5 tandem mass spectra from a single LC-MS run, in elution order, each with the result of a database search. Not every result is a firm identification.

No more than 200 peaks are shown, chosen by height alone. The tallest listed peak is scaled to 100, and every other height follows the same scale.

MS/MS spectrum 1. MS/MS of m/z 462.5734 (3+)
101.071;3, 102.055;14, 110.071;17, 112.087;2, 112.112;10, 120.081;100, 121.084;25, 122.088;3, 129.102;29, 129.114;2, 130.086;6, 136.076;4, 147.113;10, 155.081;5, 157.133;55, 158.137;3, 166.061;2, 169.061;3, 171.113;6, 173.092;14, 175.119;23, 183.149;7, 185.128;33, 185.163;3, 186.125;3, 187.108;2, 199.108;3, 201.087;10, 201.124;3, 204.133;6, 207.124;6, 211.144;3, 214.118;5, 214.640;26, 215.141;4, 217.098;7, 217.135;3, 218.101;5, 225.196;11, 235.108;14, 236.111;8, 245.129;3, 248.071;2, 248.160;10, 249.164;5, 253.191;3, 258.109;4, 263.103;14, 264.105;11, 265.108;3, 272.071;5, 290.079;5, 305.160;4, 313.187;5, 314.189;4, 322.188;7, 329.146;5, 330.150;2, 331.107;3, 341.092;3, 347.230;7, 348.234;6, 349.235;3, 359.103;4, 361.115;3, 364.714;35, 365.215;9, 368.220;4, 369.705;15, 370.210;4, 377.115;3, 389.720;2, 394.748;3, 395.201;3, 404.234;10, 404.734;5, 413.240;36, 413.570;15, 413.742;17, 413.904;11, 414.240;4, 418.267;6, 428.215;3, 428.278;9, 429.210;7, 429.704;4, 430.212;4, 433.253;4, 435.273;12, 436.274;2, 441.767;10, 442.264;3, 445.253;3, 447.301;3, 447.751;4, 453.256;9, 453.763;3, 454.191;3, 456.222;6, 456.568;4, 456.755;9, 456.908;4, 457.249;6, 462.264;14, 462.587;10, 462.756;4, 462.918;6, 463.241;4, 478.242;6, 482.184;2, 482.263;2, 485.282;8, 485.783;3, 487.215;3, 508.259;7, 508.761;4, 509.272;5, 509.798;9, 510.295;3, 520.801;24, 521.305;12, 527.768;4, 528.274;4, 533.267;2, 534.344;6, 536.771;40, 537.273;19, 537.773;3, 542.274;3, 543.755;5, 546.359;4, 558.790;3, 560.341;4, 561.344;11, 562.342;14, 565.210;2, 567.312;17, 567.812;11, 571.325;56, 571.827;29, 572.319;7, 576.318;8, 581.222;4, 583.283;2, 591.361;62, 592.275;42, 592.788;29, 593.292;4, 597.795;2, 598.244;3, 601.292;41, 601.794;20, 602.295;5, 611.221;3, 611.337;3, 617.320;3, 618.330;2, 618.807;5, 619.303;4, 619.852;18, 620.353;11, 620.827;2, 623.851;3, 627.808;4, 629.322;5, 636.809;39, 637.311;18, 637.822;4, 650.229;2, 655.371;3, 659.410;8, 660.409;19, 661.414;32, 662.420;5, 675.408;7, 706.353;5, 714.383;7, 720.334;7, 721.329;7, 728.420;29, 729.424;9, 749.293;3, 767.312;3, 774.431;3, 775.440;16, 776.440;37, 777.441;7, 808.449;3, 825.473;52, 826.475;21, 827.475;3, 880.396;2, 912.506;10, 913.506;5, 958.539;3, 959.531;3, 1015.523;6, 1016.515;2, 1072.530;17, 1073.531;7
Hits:
* LAEGCSPHGVIFR [0.99]
Peak identities:
102.06,immonium E
110.07,immonium H
112.09,immonium R-NH3
120.08,immonium F
121.08,immonium F M+1
122.09,immonium F M+2
129.11,immonium R
157.13,a2
158.14,a2 M+1
173.09,internal AE-CO
175.12,y1
185.13,b2
201.09,internal AE
248.07,internal GCS
258.11,internal AEG
272.07,internal EGC-H2O
290.08,internal EGC
305.16,y2-NH3
322.19,y2
361.12,internal AEGC
364.71,y6(2+)
365.22,y6(2+) M+1
377.12,internal EGCS
413.24,y7(2+)
413.74,y7(2+) M+1
414.24,y7(2+) M+2
435.27,y3
436.27,y3 M+1
447.75,y8-H2O(2+)
456.57,p-H2O(3+)
456.76,y8(2+)
508.26,y9(2+)
508.76,y9(2+) M+1
527.77,y10-H2O(2+)
528.27,y10-H2O(2+) M+1
534.34,y4
536.77,y10(2+)
537.27,y10(2+) M+1
537.77,y10(2+) M+2
591.36,y5
601.29,y11(2+)
601.79,y11(2+) M+1
602.30,y11(2+) M+2
627.81,y12-H2O(2+)
636.81,y12(2+)
637.31,y12(2+) M+1
728.42,y6
729.42,y6 M+1
808.45,y7-NH3
825.47,y7
826.48,y7 M+1
827.48,y7 M+2
912.51,y8
913.51,y8 M+1
1015.52,y9
1072.53,y10
1073.53,y10 M+1
Looks chimeric with: FDVNVVTK (2+, m/z 461.26): y1 147.11, y2 248.16, b2 263.10, y3 347.23, y5 560.34, y6 659.41, y7 774.43

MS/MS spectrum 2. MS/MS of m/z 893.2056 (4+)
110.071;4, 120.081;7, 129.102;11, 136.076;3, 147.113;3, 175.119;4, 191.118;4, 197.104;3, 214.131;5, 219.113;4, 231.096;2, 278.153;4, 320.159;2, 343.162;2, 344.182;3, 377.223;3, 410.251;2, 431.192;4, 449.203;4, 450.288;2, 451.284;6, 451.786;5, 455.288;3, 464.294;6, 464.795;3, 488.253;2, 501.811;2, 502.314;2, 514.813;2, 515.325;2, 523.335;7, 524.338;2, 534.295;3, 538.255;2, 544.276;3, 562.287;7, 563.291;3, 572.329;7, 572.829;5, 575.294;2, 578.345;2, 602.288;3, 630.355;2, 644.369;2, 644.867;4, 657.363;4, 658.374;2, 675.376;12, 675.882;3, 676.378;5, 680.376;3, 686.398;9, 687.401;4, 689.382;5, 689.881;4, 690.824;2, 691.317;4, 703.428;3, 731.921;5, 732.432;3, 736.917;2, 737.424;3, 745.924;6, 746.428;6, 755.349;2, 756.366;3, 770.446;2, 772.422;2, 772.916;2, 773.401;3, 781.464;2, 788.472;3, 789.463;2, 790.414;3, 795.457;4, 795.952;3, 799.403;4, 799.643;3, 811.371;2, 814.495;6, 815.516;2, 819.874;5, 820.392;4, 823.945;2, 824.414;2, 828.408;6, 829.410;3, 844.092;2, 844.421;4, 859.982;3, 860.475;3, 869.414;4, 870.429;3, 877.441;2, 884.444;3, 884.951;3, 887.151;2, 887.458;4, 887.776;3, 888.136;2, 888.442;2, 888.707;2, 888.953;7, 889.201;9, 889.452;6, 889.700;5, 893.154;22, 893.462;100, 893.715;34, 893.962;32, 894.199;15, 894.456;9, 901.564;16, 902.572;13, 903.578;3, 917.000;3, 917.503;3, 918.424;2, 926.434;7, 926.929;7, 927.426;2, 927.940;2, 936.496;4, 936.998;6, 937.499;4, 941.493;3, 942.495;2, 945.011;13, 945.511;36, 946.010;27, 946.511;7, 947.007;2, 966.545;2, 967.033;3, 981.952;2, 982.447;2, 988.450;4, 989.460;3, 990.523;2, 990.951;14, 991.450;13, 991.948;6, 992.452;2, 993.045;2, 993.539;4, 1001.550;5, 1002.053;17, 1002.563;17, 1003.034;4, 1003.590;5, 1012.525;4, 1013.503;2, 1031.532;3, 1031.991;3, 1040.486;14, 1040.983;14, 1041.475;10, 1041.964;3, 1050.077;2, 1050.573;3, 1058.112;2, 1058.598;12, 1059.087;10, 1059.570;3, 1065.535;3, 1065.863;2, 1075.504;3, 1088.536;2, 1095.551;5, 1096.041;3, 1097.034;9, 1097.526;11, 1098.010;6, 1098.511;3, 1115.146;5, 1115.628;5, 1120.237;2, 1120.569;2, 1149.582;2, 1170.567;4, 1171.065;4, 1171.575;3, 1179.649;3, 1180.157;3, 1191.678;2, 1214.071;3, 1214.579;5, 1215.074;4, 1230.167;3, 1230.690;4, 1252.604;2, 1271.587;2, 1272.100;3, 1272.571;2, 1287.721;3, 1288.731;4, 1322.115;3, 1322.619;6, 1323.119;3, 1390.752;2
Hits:
* GRPVIYKLTDSFLVENVEEGCAHAIHNAEVMK [0.50]
* GRPVIYKLTDSFLVENVEEGCAHALHNAEVMK [0.50]
Peak identities (best match):
110.07,immonium H
120.08,immonium F
129.10,y1-H2O
136.08,immonium Y
147.11,y1
197.10,b2-NH3
214.13,b2
278.15,y2
343.16,internal VEN
377.22,y3
410.25,b4
455.29,b8-H2O(2+)
464.29,b8(2+)
464.80,b8(2+) M+1
488.25,y4-H2O
514.81,b9(2+)
523.34,b5
524.34,b5 M+1
572.33,b10(2+)
572.83,b10(2+) M+1
575.29,y10(2+)
680.38,b12-H2O(2+)
686.40,b6
687.40,b6 M+1
689.38,b12(2+)
689.88,b12(2+) M+1
690.82,y13(2+)
736.92,b13-H2O(2+)
737.42,b13-H2O(2+) M+1
745.92,b13(2+)
746.43,b13(2+) M+1
755.35,y14(2+)
795.46,b14(2+)
795.95,b14(2+) M+1
811.37,y7-NH3
814.50,b7
819.87,y15(2+)
828.41,y7
829.41,y7 M+1
859.98,b15(2+)
869.41,y16(2+)
888.71,p-H2O(4+)
888.95,p-NH3(4+)
889.20,p-NH3(4+) M+1
889.45,p-NH3(4+) M+2
889.70,p-NH3(4+) M+3
917.00,b16(2+)
917.50,b16(2+) M+1
926.43,y17(2+)
926.93,y17(2+) M+1
927.43,y17(2+) M+2
941.49,y8
942.50,y8 M+1
966.55,b17(2+)
981.95,y18-H2O(2+)
982.45,y18-H2O(2+) M+1
990.95,y18(2+)
991.45,y18(2+) M+1
991.95,y18(2+) M+2
992.45,y18(2+) M+3
1012.53,y9
1040.49,y19(2+)
1040.98,y19(2+) M+1
1097.03,y20(2+)
1097.53,y20(2+) M+1
1149.58,y10
1170.57,y21(2+)
1171.07,y21(2+) M+1
1171.58,y21(2+) M+2
1214.07,y22(2+)
1214.58,y22(2+) M+1
1215.07,y22(2+) M+2
1230.69,b11
1271.59,y23(2+)
1322.12,y24(2+)
1322.62,y24(2+) M+1
1323.12,y24(2+) M+2
Looks chimeric with: AFTELLLPFKDNPGMTPLLQFKR (3+, m/z 892.83): y1 175.12, b2 219.11, b3 320.16, b4 449.20, b5 562.29, y4 578.35, b6 675.38, y7 901.56, y11 1287.72

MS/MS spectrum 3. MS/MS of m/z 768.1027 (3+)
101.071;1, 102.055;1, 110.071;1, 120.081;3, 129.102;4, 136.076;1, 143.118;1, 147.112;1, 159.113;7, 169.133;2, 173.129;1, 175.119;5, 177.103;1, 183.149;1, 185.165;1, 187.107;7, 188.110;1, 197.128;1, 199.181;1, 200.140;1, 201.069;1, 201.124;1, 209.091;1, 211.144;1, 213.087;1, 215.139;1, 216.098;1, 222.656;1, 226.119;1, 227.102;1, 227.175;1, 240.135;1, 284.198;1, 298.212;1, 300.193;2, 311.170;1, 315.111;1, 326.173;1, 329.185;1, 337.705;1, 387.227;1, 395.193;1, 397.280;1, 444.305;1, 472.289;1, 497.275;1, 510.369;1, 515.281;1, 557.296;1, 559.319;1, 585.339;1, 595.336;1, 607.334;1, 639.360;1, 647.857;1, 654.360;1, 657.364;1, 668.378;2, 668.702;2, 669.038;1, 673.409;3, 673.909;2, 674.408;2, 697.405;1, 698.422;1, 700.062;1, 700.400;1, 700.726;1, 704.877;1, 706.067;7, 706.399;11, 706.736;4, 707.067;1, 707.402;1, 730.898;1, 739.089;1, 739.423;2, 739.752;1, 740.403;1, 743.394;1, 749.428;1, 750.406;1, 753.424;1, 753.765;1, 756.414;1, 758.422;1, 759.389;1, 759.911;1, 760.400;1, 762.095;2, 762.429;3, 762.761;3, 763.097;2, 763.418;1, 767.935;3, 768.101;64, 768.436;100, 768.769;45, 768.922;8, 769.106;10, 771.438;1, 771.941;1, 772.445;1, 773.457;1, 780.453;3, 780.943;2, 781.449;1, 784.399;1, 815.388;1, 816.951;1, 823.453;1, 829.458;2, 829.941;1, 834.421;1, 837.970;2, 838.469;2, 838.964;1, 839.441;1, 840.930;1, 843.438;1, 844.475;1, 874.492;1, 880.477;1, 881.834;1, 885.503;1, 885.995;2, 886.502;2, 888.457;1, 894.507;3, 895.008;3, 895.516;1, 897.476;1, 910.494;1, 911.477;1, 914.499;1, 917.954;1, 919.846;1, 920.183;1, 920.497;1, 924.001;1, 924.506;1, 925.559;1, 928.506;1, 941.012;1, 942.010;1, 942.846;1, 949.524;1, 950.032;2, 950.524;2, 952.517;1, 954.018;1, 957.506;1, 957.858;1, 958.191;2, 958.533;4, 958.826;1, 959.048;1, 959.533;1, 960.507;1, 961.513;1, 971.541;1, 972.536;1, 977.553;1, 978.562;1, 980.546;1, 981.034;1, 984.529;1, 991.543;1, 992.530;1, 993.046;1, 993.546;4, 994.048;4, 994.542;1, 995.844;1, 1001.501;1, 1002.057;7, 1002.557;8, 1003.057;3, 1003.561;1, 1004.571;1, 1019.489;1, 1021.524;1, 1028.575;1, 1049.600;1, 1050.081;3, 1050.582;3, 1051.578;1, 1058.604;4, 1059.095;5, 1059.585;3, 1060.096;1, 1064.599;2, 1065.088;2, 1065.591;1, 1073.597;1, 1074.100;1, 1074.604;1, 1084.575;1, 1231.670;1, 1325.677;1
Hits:
* SVLSQLDVDRVLGFVTEIRR [0.99]
Peak identities:
101.07,immonium Q
102.06,immonium E
120.08,immonium F
159.11,a2
173.13,internal LS-CO
175.12,y1
187.11,b2
188.11,b2 M+1
201.12,internal LS
216.10,internal SQ
222.66,y3(2+)
300.19,b3
329.19,y5-NH3(2+)
337.71,y5(2+)
387.23,b4
444.31,y3
497.28,b5-H2O
515.28,b5
557.30,b10(2+)
654.36,b12-H2O(2+)
657.36,y5-NH3
668.38,y17(3+)
673.41,y11(2+)
673.91,y11(2+) M+1
674.41,y11(2+) M+2
706.07,y18(3+)
706.40,y18(3+) M+1
706.74,y18(3+) M+2
707.07,y18(3+) M+3
739.09,y19(3+)
743.39,b7
756.41,b14-H2O(2+)
762.10,p-H2O(3+)
762.43,p-NH3(3+)
762.76,p-NH3(3+) M+1
763.10,p-NH3(3+) M+2
768.10,p(3+)
768.44,p(3+) M+1
768.77,p(3+) M+2
769.11,p(3+) M+3
771.44,y13-H2O(2+)
771.94,y13-NH3(2+)
772.45,y13-NH3(2+) M+1
773.46,y6
780.45,y13(2+)
829.46,y14-NH3(2+)
837.97,y14(2+)
838.47,y14(2+) M+1
838.96,y14(2+) M+2
885.50,y15-H2O(2+)
886.00,y15-NH3(2+)
886.50,y15-NH3(2+) M+1
894.51,y15(2+)
895.01,y15(2+) M+1
895.52,y15(2+) M+2
949.52,y16-H2O(2+)
950.03,y16-NH3(2+)
957.51,b9
958.53,y16(2+)
977.55,y8
978.56,y8 M+1
993.05,y17-H2O(2+)
993.55,y17-NH3(2+)
994.05,y17-NH3(2+) M+1
994.54,y17-NH3(2+) M+2
1002.06,y17(2+)
1002.56,y17(2+) M+1
1003.06,y17(2+) M+2
1003.56,y17(2+) M+3
1049.60,y18-H2O(2+)
1050.08,y18-NH3(2+)
1050.58,y18-NH3(2+) M+1
1058.60,y18(2+)
1064.60,b19(2+)
1073.60,y9-NH3
1074.60,y9-NH3 M+1

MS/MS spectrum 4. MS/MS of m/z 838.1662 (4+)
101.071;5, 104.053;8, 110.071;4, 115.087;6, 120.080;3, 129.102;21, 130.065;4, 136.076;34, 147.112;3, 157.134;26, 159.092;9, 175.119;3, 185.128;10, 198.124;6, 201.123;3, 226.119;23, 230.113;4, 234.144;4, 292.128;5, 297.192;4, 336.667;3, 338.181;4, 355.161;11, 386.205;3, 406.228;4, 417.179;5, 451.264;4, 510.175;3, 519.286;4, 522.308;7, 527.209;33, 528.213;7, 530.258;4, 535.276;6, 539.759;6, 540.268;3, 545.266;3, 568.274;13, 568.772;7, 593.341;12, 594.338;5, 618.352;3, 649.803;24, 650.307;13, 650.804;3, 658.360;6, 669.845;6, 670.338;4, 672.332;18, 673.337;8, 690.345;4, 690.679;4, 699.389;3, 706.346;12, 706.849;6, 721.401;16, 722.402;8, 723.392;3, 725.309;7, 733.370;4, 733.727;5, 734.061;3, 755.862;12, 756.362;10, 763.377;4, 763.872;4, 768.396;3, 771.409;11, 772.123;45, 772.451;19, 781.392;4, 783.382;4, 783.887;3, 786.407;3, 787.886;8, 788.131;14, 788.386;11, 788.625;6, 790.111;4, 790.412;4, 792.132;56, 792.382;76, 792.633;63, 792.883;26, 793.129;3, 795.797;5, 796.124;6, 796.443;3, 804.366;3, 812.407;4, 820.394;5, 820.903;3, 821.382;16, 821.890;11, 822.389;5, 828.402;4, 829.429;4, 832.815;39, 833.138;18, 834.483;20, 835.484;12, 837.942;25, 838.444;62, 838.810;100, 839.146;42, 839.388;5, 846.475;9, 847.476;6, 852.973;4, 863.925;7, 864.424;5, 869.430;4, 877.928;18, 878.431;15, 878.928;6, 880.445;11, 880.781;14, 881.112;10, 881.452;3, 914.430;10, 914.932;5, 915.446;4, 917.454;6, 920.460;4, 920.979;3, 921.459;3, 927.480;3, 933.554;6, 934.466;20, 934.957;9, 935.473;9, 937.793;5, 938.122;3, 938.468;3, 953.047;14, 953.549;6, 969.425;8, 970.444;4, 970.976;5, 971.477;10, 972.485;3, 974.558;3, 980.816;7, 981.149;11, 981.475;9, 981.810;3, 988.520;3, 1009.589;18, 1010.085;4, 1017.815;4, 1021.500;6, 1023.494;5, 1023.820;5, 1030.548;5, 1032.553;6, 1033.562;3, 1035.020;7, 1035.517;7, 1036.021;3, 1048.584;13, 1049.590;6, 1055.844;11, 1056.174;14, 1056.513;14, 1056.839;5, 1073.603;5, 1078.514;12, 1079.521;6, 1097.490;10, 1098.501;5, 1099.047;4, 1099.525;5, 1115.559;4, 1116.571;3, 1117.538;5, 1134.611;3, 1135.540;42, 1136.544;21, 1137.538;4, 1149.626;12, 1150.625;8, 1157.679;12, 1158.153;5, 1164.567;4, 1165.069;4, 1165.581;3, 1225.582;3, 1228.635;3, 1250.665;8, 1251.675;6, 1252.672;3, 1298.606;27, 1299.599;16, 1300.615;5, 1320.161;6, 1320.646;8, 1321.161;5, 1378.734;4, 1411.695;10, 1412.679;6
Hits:
* ALPQEGDPTLMQKIGDMILYGGSYVHETASK [0.99]
Peak identities:
101.07,immonium Q
104.05,immonium M
110.07,immonium H
129.10,y1-H2O
136.08,immonium Y
147.11,y1
157.13,a2
185.13,b2
234.14,y2
336.67,y6(2+)
355.16,internal PQE
386.21,y7(2+)
406.23,y4
417.18,internal IGDM
527.21,internal PQEGD
528.21,internal PQEGD M+1
535.28,y5
539.76,y10(2+)
568.27,y11(2+)
568.77,y11(2+) M+1
649.80,y12(2+)
650.31,y12(2+) M+1
650.80,y12(2+) M+2
672.33,y6
673.34,y6 M+1
690.35,y19(3+)
690.68,y19(3+) M+1
699.39,internal PTLMQK
706.35,y13(2+)
706.85,y13(2+) M+1
771.41,y7
790.41,b15(2+)
792.13,y29(4+)
792.38,y29(4+) M+1
792.63,y29(4+) M+2
792.88,y29(4+) M+3
828.40,y15(2+)
880.45,y24(3+)
880.78,y24(3+) M+1
881.11,y24(3+) M+2
881.45,y24(3+) M+3
914.43,y17(2+)
914.93,y17(2+) M+1
934.47,y8
935.47,y8 M+1
937.79,y26(3+)
938.12,y26(3+) M+1
970.98,y18(2+)
971.48,y18(2+) M+1
980.82,y27(3+)
981.15,y27(3+) M+1
981.48,y27(3+) M+2
981.81,y27(3+) M+3
1021.50,y9
1023.49,y28(3+)
1023.82,y28(3+) M+1
1035.02,y19(2+)
1035.52,y19(2+) M+1
1036.02,y19(2+) M+2
1055.84,y29(3+)
1056.17,y29(3+) M+1
1056.51,y29(3+) M+2
1056.84,y29(3+) M+3
1078.51,y10
1079.52,y10 M+1
1099.05,y20(2+)
1117.54,y11-H2O
1135.54,y11
1136.54,y11 M+1
1137.54,y11 M+2
1164.57,y21(2+)
1165.07,y21(2+) M+1
1165.58,y21(2+) M+2
1298.61,y12
1299.60,y12 M+1
1320.16,y24(2+)
1411.70,y13

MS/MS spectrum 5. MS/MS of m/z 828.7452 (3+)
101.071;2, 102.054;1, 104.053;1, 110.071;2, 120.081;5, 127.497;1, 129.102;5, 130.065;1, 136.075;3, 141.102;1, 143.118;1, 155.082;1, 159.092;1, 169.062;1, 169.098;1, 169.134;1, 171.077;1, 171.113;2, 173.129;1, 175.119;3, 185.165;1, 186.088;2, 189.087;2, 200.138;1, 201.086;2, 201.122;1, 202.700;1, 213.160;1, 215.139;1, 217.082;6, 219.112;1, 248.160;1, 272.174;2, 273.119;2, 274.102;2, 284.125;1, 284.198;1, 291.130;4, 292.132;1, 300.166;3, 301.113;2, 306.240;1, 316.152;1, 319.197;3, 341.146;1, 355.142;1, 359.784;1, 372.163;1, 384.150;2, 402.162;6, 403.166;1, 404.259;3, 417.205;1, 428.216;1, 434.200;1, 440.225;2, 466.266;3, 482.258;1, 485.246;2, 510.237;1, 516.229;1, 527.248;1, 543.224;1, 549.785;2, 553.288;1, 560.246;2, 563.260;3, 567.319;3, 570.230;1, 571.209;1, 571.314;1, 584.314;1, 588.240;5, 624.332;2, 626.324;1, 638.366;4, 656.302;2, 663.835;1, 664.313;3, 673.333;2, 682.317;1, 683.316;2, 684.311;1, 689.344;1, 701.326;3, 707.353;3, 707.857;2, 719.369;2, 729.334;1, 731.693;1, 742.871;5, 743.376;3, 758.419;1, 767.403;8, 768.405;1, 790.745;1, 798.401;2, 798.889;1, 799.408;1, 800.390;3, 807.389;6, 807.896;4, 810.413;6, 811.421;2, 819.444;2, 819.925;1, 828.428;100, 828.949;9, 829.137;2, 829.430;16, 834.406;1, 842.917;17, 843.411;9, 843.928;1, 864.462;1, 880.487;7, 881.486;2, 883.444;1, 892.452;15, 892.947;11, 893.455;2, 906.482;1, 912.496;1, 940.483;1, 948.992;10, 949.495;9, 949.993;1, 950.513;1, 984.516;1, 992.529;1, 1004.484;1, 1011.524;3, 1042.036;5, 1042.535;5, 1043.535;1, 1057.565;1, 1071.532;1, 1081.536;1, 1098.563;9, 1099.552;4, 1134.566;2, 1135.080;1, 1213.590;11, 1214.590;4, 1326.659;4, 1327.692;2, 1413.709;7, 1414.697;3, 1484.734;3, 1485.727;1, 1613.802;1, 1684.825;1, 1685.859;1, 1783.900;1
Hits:
* TDGQWLVAEASLDSMLEAYTKR [0.99]
Peak identities:
101.07,immonium Q
102.05,immonium E
104.05,immonium M
136.08,immonium Y
143.12,internal VA-CO
159.09,immonium W
171.11,internal VA
173.13,internal SL-CO
175.12,y1
185.17,internal LV-CO
186.09,internal GQ
189.09,a2
201.09,internal AE
201.12,internal SL
213.16,internal LV
217.08,b2
274.10,b3
284.20,internal LVA
301.11,internal DGQ
316.15,internal SLD
372.16,internal GQW
384.15,b4-H2O
402.16,b4
403.17,b4 M+1
404.26,y3
549.79,y9(2+)
560.25,a5
567.32,y4
570.23,b5-H2O
571.21,b5-NH3
588.24,b5
638.37,y5
663.84,y11(2+)
673.33,a6
683.32,b6-H2O
684.31,b6-NH3
701.33,b6
707.35,y12(2+)
707.86,y12(2+) M+1
742.87,y13(2+)
743.38,y13(2+) M+1
767.40,y6
768.41,y6 M+1
798.40,y14-H2O(2+)
798.89,y14-NH3(2+)
800.39,b7
807.39,y14(2+)
807.90,y14(2+) M+1
834.41,y15-NH3(2+)
842.92,y15(2+)
880.49,y7
881.49,y7 M+1
883.44,y16-H2O(2+)
892.45,y16(2+)
892.95,y16(2+) M+1
893.46,y16(2+) M+2
940.48,y17-NH3(2+)
948.99,y17(2+)
949.50,y17(2+) M+1
949.99,y17(2+) M+2
1011.52,y8
1042.04,y18(2+)
1042.54,y18(2+) M+1
1081.54,y9-NH3
1098.56,y9
1134.57,y20(2+)
1213.59,y10
1214.59,y10 M+1
1326.66,y11
1413.71,y12
1484.73,y13
1485.73,y13 M+1
1613.80,y14
1684.83,y15
1783.90,y16

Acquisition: Sample source (organism): Akkermansia muciniphila ATCC BAA-835. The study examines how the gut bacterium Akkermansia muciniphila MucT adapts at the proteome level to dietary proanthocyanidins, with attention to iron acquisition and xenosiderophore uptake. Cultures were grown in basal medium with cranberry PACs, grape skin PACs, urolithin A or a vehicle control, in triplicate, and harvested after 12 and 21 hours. Experimental condition: strain: MucT (ATCC BAA-835); material: cells; medium: basal medium; treatment: vehicle control; time: 21 h. The peptides come from proteins digested with trypsin. Instrument and fragmentation method: Orbitrap Exploris 480, HCD.